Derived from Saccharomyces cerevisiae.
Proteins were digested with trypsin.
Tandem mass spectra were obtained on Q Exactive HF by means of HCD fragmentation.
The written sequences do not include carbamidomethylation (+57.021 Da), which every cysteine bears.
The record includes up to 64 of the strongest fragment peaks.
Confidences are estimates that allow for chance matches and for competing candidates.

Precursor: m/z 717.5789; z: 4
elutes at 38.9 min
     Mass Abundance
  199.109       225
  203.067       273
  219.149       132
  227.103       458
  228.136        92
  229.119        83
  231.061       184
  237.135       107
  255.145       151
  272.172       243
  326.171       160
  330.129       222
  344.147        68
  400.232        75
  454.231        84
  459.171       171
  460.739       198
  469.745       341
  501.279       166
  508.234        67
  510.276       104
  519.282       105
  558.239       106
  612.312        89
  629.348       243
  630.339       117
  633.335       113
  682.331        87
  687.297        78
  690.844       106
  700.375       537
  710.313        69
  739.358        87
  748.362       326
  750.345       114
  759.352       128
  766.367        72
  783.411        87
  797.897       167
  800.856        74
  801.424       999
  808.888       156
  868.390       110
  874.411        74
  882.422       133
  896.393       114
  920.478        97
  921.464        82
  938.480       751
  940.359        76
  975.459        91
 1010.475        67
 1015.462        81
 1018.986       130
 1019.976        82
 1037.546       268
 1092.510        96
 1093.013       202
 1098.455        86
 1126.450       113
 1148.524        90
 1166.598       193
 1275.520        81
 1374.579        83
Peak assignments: -
Candidates: unassigned
Neutral mass: 2866.286 Da